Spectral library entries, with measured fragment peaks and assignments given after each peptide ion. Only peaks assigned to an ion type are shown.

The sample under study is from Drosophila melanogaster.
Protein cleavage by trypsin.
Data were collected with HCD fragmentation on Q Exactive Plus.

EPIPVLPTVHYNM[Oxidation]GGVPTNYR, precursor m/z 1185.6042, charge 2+
m_z:169.13, abundance:0.052, ion:int PV-CO
m_z:175.12, abundance:0.023, ion:y1
m_z:197.13, abundance:0.032, ion:int PV
m_z:310.21, abundance:0.069, ion:int IPV
m_z:340.19, abundance:0.037, ion:b3
m_z:508.31, abundance:0.023, ion:a5
m_z:518.30, abundance:0.165, ion:b5-H2O
m_z:536.31, abundance:0.046, ion:b5
m_z:621.40, abundance:0.048, ion:a6
m_z:631.38, abundance:0.044, ion:b6-H2O
m_z:649.39, abundance:0.140, ion:b6
m_z:650.33, abundance:0.210, ion:y5
m_z:829.41, abundance:0.032, ion:y15-CH4SO 2+
m_z:829.91, abundance:0.036, ion:y15-CH4SO 2+ isotope
m_z:861.41, abundance:0.190, ion:y15 2+
m_z:863.44, abundance:0.045, ion:y8
m_z:917.95, abundance:0.103, ion:y16 2+
m_z:946.56, abundance:0.030, ion:b9
m_z:984.01, abundance:0.149, ion:y18-CH4SO 2+
m_z:1007.01, abundance:0.023, ion:y18-H2O 2+
m_z:1007.49, abundance:0.023, ion:y18-NH3 2+
m_z:1016.01, abundance:0.519, ion:y18 2+
m_z:1072.56, abundance:0.076, ion:y19 2+
m_z:1083.62, abundance:0.024, ion:b10
m_z:1121.08, abundance:0.058, ion:y20 2+
m_z:1121.58, abundance:0.098, ion:y20 2+ isotope
m_z:1124.52, abundance:0.039, ion:y10
m_z:1153.60, abundance:0.209, ion:precursor-CH4SO 2+
m_z:1176.60, abundance:1.000, ion:precursor-H2O 2+
m_z:1287.58, abundance:0.075, ion:y11
m_z:1360.65, abundance:0.023, ion:y12-CH4SO
m_z:1424.64, abundance:0.130, ion:y12
m_z:1657.81, abundance:0.141, ion:y15-CH4SO
m_z:1702.87, abundance:0.050, ion:b16-H2O
m_z:1720.87, abundance:0.033, ion:b16
m_z:1721.81, abundance:0.410, ion:y15
m_z:1834.90, abundance:0.069, ion:y16
m_z:1967.01, abundance:0.027, ion:y18-CH4SO
m_z:2031.02, abundance:0.075, ion:y18
m_z:2032.03, abundance:0.103, ion:y18 isotope
Confidence: 0.99

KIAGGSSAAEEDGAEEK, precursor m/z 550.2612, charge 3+
m_z:129.10, abundance:0.324, ion:y1-H2O
m_z:147.11, abundance:0.165, ion:y1
m_z:173.09, abundance:0.159, ion:int AE-CO
m_z:185.13, abundance:0.205, ion:int IA
m_z:201.09, abundance:0.323, ion:int AE
m_z:241.08, abundance:0.189, ion:int EE-H2O
m_z:258.15, abundance:0.146, ion:y2-H2O
m_z:259.09, abundance:0.143, ion:int EE
m_z:276.16, abundance:0.268, ion:y2
m_z:292.16, abundance:0.073, ion:b7-H2O 2+
m_z:313.22, abundance:0.063, ion:b3
m_z:327.68, abundance:0.160, ion:b8-H2O 2+
m_z:336.69, abundance:0.075, ion:b8 2+
m_z:372.21, abundance:0.059, ion:b9 2+
m_z:387.19, abundance:0.180, ion:y3-H2O
m_z:405.20, abundance:0.217, ion:y3
m_z:476.24, abundance:0.136, ion:y4
m_z:480.20, abundance:0.079, ion:y9-H2O 2+
m_z:514.30, abundance:0.089, ion:b6
m_z:533.26, abundance:0.639, ion:y5
m_z:583.32, abundance:0.322, ion:b7-H2O
m_z:601.33, abundance:0.393, ion:b7
m_z:644.37, abundance:0.126, ion:a8
m_z:648.28, abundance:0.902, ion:y6
m_z:654.36, abundance:0.130, ion:b8-H2O
m_z:672.37, abundance:0.975, ion:b8
m_z:715.41, abundance:0.069, ion:a9
m_z:743.41, abundance:0.674, ion:b9
m_z:759.32, abundance:0.267, ion:y7-H2O
m_z:777.33, abundance:1.000, ion:y7
m_z:872.45, abundance:0.338, ion:b10
m_z:888.36, abundance:0.242, ion:y8-H2O
m_z:906.37, abundance:0.688, ion:y8
m_z:977.41, abundance:0.346, ion:y9
Confidence: 0.99